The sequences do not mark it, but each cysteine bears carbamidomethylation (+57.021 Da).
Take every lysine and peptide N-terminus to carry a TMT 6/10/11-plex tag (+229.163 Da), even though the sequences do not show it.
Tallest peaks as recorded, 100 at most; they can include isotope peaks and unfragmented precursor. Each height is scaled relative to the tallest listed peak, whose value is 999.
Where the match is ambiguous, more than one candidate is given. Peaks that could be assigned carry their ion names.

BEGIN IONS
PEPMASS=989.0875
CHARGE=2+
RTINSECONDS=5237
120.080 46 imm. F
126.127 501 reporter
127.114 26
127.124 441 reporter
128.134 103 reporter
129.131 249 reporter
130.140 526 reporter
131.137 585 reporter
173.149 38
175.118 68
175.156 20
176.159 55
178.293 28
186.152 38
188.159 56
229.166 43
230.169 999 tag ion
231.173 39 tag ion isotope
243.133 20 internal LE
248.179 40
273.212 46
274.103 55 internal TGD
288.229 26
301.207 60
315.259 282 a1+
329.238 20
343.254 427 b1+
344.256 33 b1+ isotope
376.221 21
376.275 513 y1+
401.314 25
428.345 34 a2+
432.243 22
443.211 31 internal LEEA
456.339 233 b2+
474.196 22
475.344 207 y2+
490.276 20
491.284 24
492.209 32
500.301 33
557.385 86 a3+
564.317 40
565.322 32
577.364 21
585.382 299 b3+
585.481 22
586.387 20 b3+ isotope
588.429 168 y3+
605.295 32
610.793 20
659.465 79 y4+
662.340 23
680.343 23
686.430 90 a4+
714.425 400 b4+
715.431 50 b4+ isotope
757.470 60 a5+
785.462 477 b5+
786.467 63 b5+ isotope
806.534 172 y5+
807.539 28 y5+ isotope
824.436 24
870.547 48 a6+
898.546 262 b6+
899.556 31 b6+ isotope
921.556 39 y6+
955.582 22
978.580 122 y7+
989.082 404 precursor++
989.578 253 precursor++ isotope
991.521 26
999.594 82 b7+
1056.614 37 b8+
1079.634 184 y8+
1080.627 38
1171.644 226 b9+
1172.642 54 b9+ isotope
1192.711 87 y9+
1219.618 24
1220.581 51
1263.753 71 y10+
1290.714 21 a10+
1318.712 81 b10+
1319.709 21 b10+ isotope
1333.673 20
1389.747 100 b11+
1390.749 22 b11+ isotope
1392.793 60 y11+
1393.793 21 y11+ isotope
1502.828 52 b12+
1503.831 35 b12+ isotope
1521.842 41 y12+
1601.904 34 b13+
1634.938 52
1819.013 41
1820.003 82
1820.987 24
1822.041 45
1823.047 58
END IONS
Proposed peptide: ILEEAITGDFALVK
Estimated confidence: high, 99%
Runners-up: -
Theoretical neutral mass: 1976.1600 Da
Termini: one end was not made by the enzyme
Residues whose order the peaks leave open: none

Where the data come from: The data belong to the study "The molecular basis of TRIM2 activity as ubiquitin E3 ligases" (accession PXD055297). The study's record names Homo sapiens and Mus musculus. Sample conditions: method: TMT isobaric labelling, high pH reversed-phase fractionation, nanoLC-MS/MS DDA; fraction: fraction 3. Enzymatic digestion was performed using trypsin. Precursor fragmentation: HCD.